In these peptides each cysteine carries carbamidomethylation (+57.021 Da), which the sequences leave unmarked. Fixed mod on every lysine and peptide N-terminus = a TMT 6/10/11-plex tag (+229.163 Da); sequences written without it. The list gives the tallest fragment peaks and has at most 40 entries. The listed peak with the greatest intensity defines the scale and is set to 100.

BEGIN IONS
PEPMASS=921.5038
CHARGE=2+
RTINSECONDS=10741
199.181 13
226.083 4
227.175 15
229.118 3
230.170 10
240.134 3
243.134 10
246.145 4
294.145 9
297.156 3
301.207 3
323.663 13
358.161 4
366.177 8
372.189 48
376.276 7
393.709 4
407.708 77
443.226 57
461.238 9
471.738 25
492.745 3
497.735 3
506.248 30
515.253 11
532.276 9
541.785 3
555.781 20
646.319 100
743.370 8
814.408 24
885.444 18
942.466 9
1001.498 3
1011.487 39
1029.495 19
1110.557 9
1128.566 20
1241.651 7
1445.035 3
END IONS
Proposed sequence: ACANPAAGSVILLENL
Estimated confidence: 0.99
Also possible: none close
Mods: only the fixed ones
Formula: C77[13C]4H137N20[15N]O25S
Theoretical neutral mass: 1840.9920 Da
Matched intensity: 60%
Bonds covered: 12 of 15
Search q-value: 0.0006
From protein: Phosphoglycerate kinase 1 (PGK1, P00558)
Termini: one end was not made by the enzyme
Marked peaks: [(646.319, "b4"), (443.226, "b2-H2O"), (1011.487, "b9-H2O"), (814.408, "b6"), (1128.566, "b10"), (1029.495, "b9"), (885.444, "b7"), (227.175, "internal IL"), (199.181, "internal IL-CO"), (243.134, "internal LE"), (230.170, "whole tag"), (942.466, "b8"), (1110.557, "b10-H2O"), (532.276, "b3"), (461.238, "b2"), (743.370, "b5"), (1241.651, "b11"), (246.145, "y2"), (358.161, "y3-NH3"), (297.156, "internal PAAG"), (229.118, "y2-NH3"), (301.207, "b1"), (1001.498, "a9"), (240.134, "internal PAA")]

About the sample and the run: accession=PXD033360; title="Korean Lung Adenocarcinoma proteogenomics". The sample under study is from Homo sapiens. Experimental condition: material: lung tissue; clinical group: never-smoker lung adenocarcinoma without EGFR or ALK alteration; extract: tryptic peptides, high-pH reversed-phase fraction, global proteome; fraction: 16. Enzymatic digestion was performed using trypsin. Acquired on Q Exactive with HCD.